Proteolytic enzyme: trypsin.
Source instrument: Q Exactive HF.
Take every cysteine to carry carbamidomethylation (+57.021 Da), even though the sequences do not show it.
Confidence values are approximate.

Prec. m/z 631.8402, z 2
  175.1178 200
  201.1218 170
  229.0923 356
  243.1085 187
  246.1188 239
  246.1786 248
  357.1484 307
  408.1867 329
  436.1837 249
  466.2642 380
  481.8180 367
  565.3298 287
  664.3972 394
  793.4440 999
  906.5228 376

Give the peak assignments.
| m/z | ion |
|---|---|
| 246.1786 | y2 +VK |
| 466.2642 | y4 +GY |
| 565.3298 | y5 +V |
| 664.3972 | y6 +V |
| 793.4440 | y7 +E |
| 906.5228 | y8 +I |
| 229.0923 | b3 +GGN |
| 357.1484 | b4 +Q |
| 243.1085 | internal-NQ |

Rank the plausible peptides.
GGNQIEVVGYVK
Assignment confidence: 99%
Runners-up: none close

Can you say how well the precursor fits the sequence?
The m/z calculates to 631.8406, so the error is -0.6 ppm.

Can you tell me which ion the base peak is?
m/z 793.4440, ion y7, the last 7 residues (EVVGYVK), charge 1+.

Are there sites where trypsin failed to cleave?
There are none.

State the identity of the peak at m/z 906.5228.
That's y8 at m/z 906.5228, in other words the last 8 residues (IEVVGYVK), charge 1+.